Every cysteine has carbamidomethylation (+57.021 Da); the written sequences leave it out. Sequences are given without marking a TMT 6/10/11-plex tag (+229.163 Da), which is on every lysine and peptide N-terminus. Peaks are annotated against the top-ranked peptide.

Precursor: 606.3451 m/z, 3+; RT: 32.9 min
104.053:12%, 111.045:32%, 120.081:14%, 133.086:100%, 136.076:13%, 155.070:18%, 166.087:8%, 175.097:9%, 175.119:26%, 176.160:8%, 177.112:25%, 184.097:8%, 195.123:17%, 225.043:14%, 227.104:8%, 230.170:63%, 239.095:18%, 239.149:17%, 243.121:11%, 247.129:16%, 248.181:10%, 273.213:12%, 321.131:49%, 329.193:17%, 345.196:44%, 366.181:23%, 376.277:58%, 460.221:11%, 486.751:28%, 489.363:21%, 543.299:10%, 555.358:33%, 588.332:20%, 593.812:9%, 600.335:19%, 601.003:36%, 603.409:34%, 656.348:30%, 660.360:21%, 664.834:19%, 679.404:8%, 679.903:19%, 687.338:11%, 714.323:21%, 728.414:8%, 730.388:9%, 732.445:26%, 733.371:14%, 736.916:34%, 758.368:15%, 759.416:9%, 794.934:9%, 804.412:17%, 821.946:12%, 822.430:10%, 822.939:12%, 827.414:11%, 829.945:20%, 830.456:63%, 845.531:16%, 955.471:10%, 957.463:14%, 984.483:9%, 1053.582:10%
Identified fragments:
230.17: tag ion
345.20: b1
366.18: b4^2
376.28: y1
460.22: b2
486.75: b6^2
489.36: y2
543.30: b7^2
588.33: a3
600.34: prec-18^3
603.41: y3
664.83: b9^2
679.40: y9^2
714.32: b4-17
728.41: y10-17^2
732.45: y4
736.92: y10^2
827.41: b5-17
845.53: y5
955.47: b6-17
Candidates: {"DDRDLQIENLK": "99%"}
Modifications: only the fixed ones | Formula: C72[13C]8H135N19[15N]2O26 | Bonds covered: 8 of 10 | From protein: Huntingtin-interacting protein 1-related protein (Hip1r, Q9JKY5) | Location: 350-360 | Species: Mus musculus | Observed mass: 1816.013 Da

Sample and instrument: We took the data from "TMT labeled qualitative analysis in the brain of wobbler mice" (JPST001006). Origin (species): Mus musculus. Experimental condition: material: brain; tmt mix: wobbler and wild type; fraction: 5. Peptides were produced with trypsin as the protease. Measurements were performed with Q Exactive as the instrument.